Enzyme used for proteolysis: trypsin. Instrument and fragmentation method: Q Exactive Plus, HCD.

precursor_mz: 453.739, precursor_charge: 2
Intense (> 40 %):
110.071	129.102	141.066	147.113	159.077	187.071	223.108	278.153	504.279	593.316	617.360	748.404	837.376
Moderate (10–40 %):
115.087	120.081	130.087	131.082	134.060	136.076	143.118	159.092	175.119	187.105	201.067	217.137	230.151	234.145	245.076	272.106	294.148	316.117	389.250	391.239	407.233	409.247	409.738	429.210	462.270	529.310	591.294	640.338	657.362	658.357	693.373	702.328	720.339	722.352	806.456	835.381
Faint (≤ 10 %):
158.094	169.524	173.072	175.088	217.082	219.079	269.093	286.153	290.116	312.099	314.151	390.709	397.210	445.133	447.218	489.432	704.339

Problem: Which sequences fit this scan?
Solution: ASMLDITR, 0.95

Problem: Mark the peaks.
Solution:
175.119 y1
389.250 y3
504.279 y4
617.360 y5
748.404 y6
159.077 b2
290.116 b3
158.094 y1-NH3
141.066 b2-H2O
272.106 b3-H2O
131.082 a2

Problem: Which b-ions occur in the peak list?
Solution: b2 and b3.

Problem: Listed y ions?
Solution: y1, y3, y4, y5 and y6.

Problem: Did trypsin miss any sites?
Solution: Zero.